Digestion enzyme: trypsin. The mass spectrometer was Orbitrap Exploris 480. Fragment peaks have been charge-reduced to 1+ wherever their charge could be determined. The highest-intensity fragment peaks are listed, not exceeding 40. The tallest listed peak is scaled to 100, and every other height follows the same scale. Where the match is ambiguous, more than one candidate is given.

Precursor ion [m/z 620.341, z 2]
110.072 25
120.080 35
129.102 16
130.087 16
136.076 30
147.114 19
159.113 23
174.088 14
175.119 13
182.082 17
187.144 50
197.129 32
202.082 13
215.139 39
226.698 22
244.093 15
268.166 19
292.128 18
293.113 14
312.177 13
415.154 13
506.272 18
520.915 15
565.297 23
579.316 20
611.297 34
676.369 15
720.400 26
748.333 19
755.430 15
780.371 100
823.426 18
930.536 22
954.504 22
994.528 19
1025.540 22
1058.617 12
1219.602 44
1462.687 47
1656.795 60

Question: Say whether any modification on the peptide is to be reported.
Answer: No, there is none to report.

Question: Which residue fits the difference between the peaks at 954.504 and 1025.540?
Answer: The residue mass of alanine (A) is 71.037, which matches the gap of 71.036.

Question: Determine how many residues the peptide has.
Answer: 11 residues long.

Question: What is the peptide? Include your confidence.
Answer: ITAPTHVPLQY [0.99]

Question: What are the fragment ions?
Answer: 110.072 = H immonium | 136.076 = Y immonium | 182.082 = y1 | 187.144 = a2 | 197.129 = b2-H2O | 215.139 = b2 | 268.166 = b3-H2O | 292.128 = y2-H2O | 293.113 = y2-NH3 | 720.400 = b7 | 930.536 = b9 | 954.504 = y8 | 1025.540 = y9

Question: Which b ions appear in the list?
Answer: b2, b7 and b9.

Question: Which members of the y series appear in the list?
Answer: y1, y8 and y9.

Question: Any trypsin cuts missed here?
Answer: Zero.

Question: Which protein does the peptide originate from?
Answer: Serine--tRNA ligase, mitochondrial (SARS2, Q9NP81), residues 490 to 500.